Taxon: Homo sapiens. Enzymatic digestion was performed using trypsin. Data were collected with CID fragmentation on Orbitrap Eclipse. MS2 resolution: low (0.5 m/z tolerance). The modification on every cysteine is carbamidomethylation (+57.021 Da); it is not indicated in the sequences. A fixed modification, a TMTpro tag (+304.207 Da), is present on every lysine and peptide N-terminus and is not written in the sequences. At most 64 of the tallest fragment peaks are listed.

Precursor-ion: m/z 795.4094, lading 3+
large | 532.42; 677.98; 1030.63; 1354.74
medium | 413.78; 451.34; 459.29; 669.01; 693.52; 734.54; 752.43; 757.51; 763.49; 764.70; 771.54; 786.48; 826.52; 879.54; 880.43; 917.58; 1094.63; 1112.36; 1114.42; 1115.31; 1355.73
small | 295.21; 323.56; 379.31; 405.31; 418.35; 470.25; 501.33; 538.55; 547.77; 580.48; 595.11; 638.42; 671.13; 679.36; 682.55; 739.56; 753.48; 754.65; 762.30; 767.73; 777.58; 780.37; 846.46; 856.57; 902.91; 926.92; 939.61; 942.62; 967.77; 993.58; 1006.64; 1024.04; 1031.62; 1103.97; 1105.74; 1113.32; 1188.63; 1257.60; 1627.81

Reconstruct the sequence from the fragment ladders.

Precursor m/z = 795.4094, charge = 3+, neutral mass = 2383.206 Da.

y ions in order from the C-terminus, measured from water plus a proton (19.018):
y ion 501.33: +482.31 = a stretch of undetermined residues
y ion 638.42: +137.09 = H
y ion 752.43: +114.01 = N
y ion 880.43: +128.00 = Q
y ion 993.58: +113.15 = L/I
y ion 1094.63: +101.05 = T
y ion 1257.60: +162.97 = Y
y ion 1354.74: +97.14 = P
y ion 1627.81: +273.07 = a gap that fits C(+57.02) + L/I, or S + W (order open)
Intact peptide (MH+) less the final y ion: 756.40 = a stretch of undetermined residues

b series from the N-terminal end, starting value H+ (1.007):
b1 418.35: +417.34 = L/I with the terminal +304.21
b2 532.42: +114.07 = N
b4 757.51: +225.09 = a gap that fits P + Q (order open)
b5 917.58: +160.07 = C(+57.02)
b6 1030.63: +113.05 = L/I

Result: LN<gap 225.09>CLPYTLQNH<gap 482.31>, incomplete where a mass is shown. Mass does not tell L from I, so L stands for either.

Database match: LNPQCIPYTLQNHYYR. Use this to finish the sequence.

PQ accounts for the 225.09 gap (calc. 225.111).
YYR accounts for the 482.31 gap (calc. 482.228).
The peptide's calculated mass is 2383.207 Da.

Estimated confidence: 0.99
Peak assignments:
1354.74: y10
677.98: y10^2+
1030.63: b6
532.42: b2
917.58: b5
459.29: b5^2+
1355.73: y10 isotope
757.51: b4
880.43: y6
1094.63: y8
752.43: y5
734.54: y11^2+
669.01: y10-H2O^2+
379.31: b4^2+
739.56: b4-H2O
1031.62: b6 isotope
993.58: y7
1105.74: b15^2+
638.42: y4
501.33: y3
942.62: b13^2+
1257.60: y9
418.35: b1
926.92: y14^2+
1024.04: b14^2+
547.77: y8^2+
1627.81: y12
753.48: y5 isotope